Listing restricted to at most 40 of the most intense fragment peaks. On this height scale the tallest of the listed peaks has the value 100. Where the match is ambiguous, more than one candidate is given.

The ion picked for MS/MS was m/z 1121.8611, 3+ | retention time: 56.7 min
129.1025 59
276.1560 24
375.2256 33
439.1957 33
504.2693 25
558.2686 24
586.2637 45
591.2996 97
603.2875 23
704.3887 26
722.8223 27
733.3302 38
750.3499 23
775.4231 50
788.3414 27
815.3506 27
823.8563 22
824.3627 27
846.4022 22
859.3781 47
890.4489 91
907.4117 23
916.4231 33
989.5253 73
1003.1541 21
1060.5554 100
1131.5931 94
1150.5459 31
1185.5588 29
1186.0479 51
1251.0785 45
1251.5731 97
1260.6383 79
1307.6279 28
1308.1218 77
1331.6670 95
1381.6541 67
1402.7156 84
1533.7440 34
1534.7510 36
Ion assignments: 276.16 y2 +EK | 375.23 y3 +V | 504.27 y4 +E | 591.30 y5 +S | 704.39 y6 +I | 775.42 y7 +A | 890.45 y8 +D | 989.53 y9 +V | 1060.56 y10 +A | 1131.59 y11 +A | 1260.64 y12 +E | 1331.67 y13 +A | 1402.72 y14 +A | 1533.74 y15 +M | 1185.56 y23^2+ | 1251.08 y24^2+ +M | 1307.63 y25^2+ +I | 603.29 b7 | 750.35 b8 +F | 439.20 b6-NH3 | 586.26 b7-NH3 | 733.33 b8-NH3 | 129.10 a2 | 1251.57 y24^2+ 13C | 1308.12 y25^2+ 13C | 1534.75 y15 13C
Peptide call: GVAGGNFFIMAENNMAALMAAEAAVDAISEVEK plus a sodium ion in place of a proton (+21.982 Da), site not determined
Assignment confidence: 0.90
Source protein: Formylmethanofuran--tetrahydromethanopterin formyltransferase (ftr, Q6LWU5); Residues: 163-195; Species: Methanococcus maripaludis; Neutral mass: 3362.561 Da

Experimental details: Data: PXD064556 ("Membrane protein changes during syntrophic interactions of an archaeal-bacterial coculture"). Species in the dataset: Nitratidesulfovibrio vulgaris str. Hildenborough and Methanococcus maripaludis S2. Sample conditions: treatment: monoculture; material: whole cells; medium: CCMA medium, anaerobic, 37 °C; time: stationary phase. Protease for the digest: trypsin. The peptide ions were fragmented by HCD; the mass spectrometer was Orbitrap Exploris 480.